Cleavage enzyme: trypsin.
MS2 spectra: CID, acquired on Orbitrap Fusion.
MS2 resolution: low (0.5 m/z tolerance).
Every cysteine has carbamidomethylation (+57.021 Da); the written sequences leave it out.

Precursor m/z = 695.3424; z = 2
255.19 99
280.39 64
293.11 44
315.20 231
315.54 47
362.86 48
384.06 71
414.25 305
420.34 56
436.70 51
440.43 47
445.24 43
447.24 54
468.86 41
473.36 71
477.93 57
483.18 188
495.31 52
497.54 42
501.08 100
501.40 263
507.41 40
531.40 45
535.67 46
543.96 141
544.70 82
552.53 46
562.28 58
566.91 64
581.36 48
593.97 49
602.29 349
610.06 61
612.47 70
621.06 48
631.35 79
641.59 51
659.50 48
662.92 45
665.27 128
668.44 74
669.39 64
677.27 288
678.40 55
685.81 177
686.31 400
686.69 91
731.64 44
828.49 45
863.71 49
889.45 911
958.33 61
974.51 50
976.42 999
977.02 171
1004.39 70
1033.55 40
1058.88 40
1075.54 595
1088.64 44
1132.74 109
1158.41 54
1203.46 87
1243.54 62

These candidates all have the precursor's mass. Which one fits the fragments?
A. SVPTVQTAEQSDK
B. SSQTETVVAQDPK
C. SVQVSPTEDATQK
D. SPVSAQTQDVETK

C.

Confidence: firm
Explained peaks: y4 447.24, y5 562.28, y8 889.45, y8++ 445.24, y9 976.42, y10 1075.54, y11 1203.46, y11++ 602.29, b3 315.20, b4 414.25, b5 501.40, b8 828.49, b12 1243.54, b5-H2O 483.18, b6-NH3 581.36, a5 473.36, prec-H2O++ 686.31